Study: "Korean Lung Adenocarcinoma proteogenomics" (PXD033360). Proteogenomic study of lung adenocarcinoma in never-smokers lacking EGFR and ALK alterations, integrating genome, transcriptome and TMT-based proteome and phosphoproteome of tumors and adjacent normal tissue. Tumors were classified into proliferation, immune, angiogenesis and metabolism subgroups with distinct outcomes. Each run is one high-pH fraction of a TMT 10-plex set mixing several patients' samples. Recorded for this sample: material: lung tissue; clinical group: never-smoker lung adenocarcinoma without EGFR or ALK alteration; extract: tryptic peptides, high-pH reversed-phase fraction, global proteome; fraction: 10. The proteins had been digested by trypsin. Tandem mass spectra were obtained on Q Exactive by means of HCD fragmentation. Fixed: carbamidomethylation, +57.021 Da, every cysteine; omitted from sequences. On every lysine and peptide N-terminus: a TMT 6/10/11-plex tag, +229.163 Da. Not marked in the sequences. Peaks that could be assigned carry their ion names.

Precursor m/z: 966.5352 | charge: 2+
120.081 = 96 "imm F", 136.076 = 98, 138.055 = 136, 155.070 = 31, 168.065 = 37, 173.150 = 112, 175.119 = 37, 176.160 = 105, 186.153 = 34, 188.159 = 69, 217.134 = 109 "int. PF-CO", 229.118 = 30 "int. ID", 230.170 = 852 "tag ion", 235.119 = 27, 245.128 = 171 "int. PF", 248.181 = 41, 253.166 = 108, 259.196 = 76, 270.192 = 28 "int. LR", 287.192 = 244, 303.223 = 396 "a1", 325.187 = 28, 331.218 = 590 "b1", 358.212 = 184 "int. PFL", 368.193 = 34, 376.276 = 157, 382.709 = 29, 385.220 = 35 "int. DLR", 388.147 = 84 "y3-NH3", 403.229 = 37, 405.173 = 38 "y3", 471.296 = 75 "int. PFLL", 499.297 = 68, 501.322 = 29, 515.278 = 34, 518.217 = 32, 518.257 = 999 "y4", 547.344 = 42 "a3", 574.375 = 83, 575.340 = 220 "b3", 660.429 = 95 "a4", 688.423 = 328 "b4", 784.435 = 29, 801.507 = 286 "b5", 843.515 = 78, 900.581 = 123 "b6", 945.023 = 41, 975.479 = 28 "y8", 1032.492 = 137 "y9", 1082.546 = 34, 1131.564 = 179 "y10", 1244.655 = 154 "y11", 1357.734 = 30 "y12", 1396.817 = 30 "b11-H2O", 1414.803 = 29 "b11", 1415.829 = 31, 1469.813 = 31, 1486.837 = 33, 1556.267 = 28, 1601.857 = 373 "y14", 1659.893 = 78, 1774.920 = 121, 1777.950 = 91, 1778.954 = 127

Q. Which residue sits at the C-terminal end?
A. Residue: aspartate (D).

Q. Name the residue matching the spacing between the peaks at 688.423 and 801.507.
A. The peaks are 113.084 apart, matching leucine or isoleucine (L/I) with residue mass 113.084.

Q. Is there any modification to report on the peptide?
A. Modifications to report: none.

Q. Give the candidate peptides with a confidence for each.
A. TPFLLVGTQIDLRDD 0.99

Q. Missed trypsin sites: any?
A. It contains 1, located after R13.

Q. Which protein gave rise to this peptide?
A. Cell division control protein 42 homolog (CDC42, P60953), residues 108 to 122.

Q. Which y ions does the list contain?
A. y3, y4, y8, y9, y10, y11, y12 and y14.